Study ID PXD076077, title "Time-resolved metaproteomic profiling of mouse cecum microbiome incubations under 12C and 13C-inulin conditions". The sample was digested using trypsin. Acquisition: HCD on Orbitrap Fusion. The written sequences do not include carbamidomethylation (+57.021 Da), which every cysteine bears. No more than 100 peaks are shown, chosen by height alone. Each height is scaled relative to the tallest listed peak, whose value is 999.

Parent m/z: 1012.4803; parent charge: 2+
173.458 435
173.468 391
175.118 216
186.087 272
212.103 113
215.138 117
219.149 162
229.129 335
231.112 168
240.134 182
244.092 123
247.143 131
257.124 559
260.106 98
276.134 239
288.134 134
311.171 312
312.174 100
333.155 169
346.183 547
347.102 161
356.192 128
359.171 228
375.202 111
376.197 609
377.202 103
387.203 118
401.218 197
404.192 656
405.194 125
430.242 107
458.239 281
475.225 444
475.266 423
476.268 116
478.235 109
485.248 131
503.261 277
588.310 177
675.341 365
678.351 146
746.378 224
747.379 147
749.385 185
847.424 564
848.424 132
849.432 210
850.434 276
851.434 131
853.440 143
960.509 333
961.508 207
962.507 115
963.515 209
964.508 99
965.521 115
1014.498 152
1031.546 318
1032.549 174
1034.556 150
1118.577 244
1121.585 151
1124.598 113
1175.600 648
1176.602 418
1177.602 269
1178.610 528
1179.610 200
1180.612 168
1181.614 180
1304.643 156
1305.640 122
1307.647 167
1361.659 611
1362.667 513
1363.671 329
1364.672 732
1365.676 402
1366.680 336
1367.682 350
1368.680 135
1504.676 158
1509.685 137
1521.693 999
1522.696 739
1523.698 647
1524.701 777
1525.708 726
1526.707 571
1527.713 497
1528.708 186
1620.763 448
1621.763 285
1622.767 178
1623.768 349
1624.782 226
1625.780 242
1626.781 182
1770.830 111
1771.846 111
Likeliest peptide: GAGAFVCGEGSALTASIEGNR (almost certain, 99%)
Elemental formula: C83H134N26O31S
Calculated mass: 2022.9429 Da
Precursor error: +1.6 ppm
Explained intensity: 56%
Backbone bonds with an ion: 17 of 20
Peak annotations: y1 at 175.12; b3 at 186.09; a4 at 229.13; int(GEG) at 244.09; b4 at 257.12; int(GAF) at 276.13; y3 at 346.18; int(CGE) at 347.10; int(GAFV) at 375.20; a5 at 376.20; a5 M+1 at 377.20; b5 at 404.19; b5 M+1 at 405.19; y4 at 475.23; a6 at 475.27; a6 M+1 at 476.27; b6-H2O at 485.25; b6 at 503.26; y5 at 588.31; y6 at 675.34; y7 at 746.38; y7 M+1 at 747.38; y8 at 847.42; y8 M+1 at 848.42; y9 at 960.51; y9 M+1 at 961.51; y9 M+2 at 962.51; y10 at 1031.55; y10 M+1 at 1032.55; y11 at 1118.58; y12 at 1175.60; y12 M+1 at 1176.60; y12 M+2 at 1177.60; y13 at 1304.64; y13 M+1 at 1305.64; y14 at 1361.66; y14 M+1 at 1362.67; y14 M+2 at 1363.67; y15-NH3 at 1504.68; y15 at 1521.69; y15 M+1 at 1522.70; y15 M+2 at 1523.70; y15 M+3 at 1524.70; y16 at 1620.76; y16 M+1 at 1621.76; y16 M+2 at 1622.77